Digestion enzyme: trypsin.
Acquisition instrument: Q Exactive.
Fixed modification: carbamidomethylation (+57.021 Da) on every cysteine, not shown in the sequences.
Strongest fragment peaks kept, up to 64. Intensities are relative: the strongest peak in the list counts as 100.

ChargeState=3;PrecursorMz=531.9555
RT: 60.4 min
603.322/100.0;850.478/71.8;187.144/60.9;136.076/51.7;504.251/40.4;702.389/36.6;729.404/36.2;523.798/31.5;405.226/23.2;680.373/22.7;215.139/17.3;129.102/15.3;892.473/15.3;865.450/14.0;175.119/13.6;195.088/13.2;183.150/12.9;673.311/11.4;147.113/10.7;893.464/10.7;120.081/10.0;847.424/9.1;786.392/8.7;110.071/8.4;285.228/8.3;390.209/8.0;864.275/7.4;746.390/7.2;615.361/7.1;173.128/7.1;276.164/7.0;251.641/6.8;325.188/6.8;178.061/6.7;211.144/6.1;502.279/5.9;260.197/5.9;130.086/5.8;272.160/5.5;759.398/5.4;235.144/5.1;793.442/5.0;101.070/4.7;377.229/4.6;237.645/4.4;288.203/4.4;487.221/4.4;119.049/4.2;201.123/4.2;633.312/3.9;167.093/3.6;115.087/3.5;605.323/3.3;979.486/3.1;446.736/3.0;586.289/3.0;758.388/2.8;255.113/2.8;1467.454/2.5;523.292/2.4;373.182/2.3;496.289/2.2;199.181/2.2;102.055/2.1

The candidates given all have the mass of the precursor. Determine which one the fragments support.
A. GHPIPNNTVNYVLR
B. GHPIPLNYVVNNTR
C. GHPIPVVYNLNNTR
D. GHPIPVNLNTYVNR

GHPIPLNYVVNNTR, labeled B.

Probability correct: 0.99
Annotated peaks: 175.119 -> y_1, 276.164 -> y_2, 390.209 -> y_3, 504.251 -> y_4, 603.322 -> y_5, 702.389 -> y_6, 865.450 -> y_7, 979.486 -> y_8, 195.088 -> b_2, 405.226 -> b_4, 502.279 -> b_5, 251.641 -> b_5++, 615.361 -> b_6, 729.404 -> b_7, 892.473 -> b_8, 446.736 -> b_8++, 373.182 -> y_3-NH3, 487.221 -> y_4-NH3, 586.289 -> y_5-NH3, 167.093 -> a_2, 377.229 -> a_4, 183.150 -> int PI-CO, 211.144 -> int PI, 325.188 -> int PLN, 110.071 -> immonium H, 136.076 -> immonium Y